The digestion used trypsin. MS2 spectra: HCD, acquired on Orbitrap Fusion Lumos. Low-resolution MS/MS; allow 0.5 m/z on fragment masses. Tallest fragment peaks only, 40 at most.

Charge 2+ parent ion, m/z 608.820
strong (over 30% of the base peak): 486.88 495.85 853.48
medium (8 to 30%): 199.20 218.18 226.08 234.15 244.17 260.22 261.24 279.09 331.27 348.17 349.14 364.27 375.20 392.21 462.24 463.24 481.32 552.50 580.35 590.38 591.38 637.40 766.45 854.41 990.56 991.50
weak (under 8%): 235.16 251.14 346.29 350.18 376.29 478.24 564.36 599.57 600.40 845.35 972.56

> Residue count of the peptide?
Number of residues: 11.

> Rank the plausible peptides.
LIHSEGVGYNK
Est. probability: 99%
Could also be: none

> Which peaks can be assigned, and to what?
261.24 (y2+ +NK), 481.32 (y4+ +GY), 766.45 (y7+ +EGV), 853.48 (y8+ +S), 990.56 (y9+ +H), 495.85 (y9++), 552.50 (y10++ +I), 364.27 (b3+ +LIH), 244.17 (y2-NH3+), 463.24 (y4-H2O+), 972.56 (y9-H2O+), 486.88 (y9-H2O++), 346.29 (b3-H2O+), 199.20 (a2+), 580.35 (y5+ or b5+), 637.40 (y6+ or b6+), 854.41 (y8+ 13C), 991.50 (y9+ 13C)